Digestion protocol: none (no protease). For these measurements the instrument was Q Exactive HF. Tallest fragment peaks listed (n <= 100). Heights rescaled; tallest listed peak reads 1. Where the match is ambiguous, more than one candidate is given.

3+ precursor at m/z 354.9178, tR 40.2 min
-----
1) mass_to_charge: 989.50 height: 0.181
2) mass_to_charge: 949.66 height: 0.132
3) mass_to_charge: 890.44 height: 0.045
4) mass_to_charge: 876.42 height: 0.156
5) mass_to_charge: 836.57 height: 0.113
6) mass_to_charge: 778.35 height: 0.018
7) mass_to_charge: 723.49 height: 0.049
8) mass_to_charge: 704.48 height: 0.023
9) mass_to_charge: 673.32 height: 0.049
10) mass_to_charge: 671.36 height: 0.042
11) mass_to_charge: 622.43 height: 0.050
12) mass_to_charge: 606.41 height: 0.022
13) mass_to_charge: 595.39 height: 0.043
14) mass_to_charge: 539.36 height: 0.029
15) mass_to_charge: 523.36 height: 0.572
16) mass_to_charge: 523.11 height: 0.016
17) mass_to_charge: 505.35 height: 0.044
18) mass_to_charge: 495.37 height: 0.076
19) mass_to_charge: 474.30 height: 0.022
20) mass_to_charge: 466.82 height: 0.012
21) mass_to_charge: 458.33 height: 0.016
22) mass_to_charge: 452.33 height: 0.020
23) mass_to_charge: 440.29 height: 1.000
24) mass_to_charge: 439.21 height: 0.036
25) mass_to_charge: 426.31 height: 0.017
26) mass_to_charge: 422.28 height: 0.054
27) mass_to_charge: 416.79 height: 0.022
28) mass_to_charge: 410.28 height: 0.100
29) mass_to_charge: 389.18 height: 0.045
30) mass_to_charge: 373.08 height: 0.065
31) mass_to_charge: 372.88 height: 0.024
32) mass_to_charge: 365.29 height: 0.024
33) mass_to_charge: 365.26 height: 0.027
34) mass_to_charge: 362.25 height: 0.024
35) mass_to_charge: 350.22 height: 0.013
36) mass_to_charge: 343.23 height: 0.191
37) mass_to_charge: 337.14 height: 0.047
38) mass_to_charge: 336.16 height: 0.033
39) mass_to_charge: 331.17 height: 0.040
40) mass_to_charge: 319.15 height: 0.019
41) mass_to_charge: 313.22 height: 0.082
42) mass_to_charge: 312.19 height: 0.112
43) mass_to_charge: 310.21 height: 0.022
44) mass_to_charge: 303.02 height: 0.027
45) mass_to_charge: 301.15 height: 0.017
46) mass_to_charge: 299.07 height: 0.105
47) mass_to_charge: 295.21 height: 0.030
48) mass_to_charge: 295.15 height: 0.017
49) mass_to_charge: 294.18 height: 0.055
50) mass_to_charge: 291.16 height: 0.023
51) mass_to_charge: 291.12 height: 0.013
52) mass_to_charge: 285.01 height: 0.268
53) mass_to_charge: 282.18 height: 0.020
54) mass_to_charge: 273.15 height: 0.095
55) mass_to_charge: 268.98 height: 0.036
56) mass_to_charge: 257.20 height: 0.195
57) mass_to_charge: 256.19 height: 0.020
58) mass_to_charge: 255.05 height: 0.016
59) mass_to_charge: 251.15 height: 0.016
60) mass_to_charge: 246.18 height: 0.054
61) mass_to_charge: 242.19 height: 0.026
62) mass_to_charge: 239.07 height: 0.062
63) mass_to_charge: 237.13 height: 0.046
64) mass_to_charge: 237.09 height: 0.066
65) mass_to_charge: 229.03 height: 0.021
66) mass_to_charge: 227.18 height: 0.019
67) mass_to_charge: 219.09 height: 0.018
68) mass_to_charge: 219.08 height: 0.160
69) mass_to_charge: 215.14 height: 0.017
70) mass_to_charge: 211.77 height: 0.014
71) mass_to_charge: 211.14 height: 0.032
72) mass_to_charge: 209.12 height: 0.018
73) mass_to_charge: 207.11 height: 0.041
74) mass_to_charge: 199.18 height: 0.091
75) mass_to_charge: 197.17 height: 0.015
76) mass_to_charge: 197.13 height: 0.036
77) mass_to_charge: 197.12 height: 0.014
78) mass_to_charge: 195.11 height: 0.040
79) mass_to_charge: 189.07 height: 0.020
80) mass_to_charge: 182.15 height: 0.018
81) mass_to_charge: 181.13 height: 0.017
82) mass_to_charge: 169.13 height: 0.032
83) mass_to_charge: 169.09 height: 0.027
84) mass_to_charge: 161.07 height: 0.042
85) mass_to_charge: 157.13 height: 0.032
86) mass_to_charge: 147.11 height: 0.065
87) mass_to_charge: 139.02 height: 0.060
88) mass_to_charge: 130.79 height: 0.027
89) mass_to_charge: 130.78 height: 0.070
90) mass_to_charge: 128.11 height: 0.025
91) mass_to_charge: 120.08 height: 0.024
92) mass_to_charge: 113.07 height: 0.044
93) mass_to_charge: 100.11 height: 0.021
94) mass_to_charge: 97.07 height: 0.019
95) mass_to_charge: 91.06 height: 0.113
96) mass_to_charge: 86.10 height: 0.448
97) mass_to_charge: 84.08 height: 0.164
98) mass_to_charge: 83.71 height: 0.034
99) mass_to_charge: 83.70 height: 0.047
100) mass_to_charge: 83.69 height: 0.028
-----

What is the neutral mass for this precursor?
From (m/z − 1.00728) × 3 we get 1061.732 Da.

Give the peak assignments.
246.18,y2
458.33,y4
595.39,y5
723.49,y6
362.25,y6^2+
836.57,y7
949.66,y8
227.18,b2
410.28,y7-NH3^2+
466.82,y8-NH3^2+
199.18,a2
84.08,imm K-NH3
86.10,imm L/I

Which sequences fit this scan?
ILIKHLVKV
How sure: confident
Could also be: none

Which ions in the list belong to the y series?
y2, y4, y5, y6, y7 and y8.

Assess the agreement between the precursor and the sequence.
Theoretical m/z 354.9181; mass error -0.9 ppm.